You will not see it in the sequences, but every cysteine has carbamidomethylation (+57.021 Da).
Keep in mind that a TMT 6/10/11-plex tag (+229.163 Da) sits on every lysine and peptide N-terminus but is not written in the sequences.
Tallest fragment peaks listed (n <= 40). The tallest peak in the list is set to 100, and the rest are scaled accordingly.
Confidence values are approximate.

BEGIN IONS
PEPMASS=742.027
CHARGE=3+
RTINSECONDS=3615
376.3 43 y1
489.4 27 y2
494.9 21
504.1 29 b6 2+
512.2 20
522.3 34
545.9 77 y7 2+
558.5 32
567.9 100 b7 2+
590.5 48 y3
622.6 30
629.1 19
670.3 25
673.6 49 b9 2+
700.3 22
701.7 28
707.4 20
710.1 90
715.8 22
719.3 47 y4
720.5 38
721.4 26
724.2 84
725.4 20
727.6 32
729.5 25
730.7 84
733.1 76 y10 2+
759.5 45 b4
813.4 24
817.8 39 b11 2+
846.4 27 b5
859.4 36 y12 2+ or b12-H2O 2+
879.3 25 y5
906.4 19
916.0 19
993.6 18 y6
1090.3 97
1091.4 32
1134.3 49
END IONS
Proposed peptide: FMNHSCQPNCETLK 0.99
Modifications: only the fixed ones | Chemical formula: C88[13C]8H152N24[15N]2O28S3 | Theoretical neutral mass: 2223.0641 Da | Matched intensity: 43% | Bond coverage: 10 of 13 | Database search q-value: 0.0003 | Taxon: Homo sapiens | Order not shown by the fragments: F1-H4

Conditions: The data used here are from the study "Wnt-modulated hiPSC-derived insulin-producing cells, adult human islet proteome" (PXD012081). Sampled organism(s): Homo sapiens. Sample conditions: run type: fraction series; material: hiPSC-derived pancreatic endocrine cells and adult pancreatic islets (mixed in TMT pool); extract: basic pH reversed-phase peptide fraction. The protease used was trypsin. Acquisition details: instrument Orbitrap Fusion, fragmentation CID. Fragment m/z values are accurate only to about 0.5.